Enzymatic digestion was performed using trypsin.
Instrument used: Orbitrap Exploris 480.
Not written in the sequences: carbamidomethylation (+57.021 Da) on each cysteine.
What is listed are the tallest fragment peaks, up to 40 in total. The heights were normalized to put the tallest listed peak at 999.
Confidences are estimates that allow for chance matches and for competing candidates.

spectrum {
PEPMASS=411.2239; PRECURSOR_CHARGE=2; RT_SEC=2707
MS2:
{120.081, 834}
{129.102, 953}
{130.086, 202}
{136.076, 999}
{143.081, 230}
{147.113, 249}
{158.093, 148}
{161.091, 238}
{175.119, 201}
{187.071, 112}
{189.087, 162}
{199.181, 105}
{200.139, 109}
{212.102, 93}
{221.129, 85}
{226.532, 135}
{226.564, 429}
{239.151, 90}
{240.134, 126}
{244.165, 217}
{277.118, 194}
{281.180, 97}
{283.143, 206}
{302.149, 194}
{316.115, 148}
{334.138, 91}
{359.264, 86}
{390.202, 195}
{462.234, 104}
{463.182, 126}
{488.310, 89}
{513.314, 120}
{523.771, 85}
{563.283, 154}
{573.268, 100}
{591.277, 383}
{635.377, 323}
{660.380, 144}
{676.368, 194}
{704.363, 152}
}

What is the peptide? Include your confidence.
1) EGFKEIV, 0.95

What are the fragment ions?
{"488.310": "y4", "635.377": "y5", "187.071": "b2", "334.138": "b3", "462.234": "b4", "591.277": "b5", "704.363": "b6", "573.268": "b5-18", "563.283": "a5", "676.368": "a6", "120.081": "imm F"}

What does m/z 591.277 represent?
Ion b5 is the peak at m/z 591.277: the first 5 residues (EGFKE), charge 1+.

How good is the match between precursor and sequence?
The mass error is +0.2 ppm, as the calculated m/z is 411.2238.